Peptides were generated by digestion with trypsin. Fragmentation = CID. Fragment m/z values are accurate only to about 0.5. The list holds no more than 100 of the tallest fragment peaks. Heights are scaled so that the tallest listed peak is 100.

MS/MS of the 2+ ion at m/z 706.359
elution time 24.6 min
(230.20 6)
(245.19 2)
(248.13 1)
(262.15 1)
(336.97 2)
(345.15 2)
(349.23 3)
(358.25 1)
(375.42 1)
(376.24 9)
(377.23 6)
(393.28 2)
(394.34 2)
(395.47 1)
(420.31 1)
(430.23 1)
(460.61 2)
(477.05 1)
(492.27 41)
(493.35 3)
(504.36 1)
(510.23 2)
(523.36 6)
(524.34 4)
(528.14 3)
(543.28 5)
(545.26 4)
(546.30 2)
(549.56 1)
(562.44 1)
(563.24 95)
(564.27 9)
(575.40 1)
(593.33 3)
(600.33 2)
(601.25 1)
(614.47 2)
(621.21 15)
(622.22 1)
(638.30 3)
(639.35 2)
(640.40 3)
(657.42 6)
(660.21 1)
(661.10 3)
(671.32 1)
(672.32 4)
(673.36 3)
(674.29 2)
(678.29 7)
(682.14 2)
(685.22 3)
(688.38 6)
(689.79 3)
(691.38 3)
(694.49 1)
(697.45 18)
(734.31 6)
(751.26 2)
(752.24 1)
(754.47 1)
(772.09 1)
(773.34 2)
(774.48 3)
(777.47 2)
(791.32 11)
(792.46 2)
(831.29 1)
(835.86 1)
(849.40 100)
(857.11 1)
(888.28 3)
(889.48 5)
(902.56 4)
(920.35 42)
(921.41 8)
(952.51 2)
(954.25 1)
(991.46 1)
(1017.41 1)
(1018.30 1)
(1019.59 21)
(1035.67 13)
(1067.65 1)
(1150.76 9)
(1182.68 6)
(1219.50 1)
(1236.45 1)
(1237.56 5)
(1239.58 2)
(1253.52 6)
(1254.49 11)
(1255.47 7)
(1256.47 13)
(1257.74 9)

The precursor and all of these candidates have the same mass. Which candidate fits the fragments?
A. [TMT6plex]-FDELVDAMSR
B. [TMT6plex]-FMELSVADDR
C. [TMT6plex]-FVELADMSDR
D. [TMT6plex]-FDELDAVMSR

It is D, [TMT6plex]-FDELDAVMSR. b and y ions matched: 14 for A, 4 for B, 4 for C and 16 for D.

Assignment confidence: 99%
Marked peaks:
- y3, 393.28
- y5, 563.24
- y6, 678.29
- y7, 791.32
- y8, 920.35
- y9, 1035.67
- b3, 621.21
- b4, 734.31
- b5, 849.40
- b7, 1019.59
- b8, 1150.76
- b9, 1237.56
- y2-NH3, 245.19
- y3-NH3, 376.24
- y5-H2O, 545.26
- y7-H2O, 773.34
- y7-NH3, 774.48
- a1, 349.23
- a3, 593.33
- y4 or b2, 492.27
- prec-H2O 2+, 697.45
- y5 iso1, 564.27
- b3 iso1, 622.22
- y7 iso1, 792.46
- y8 iso1, 921.41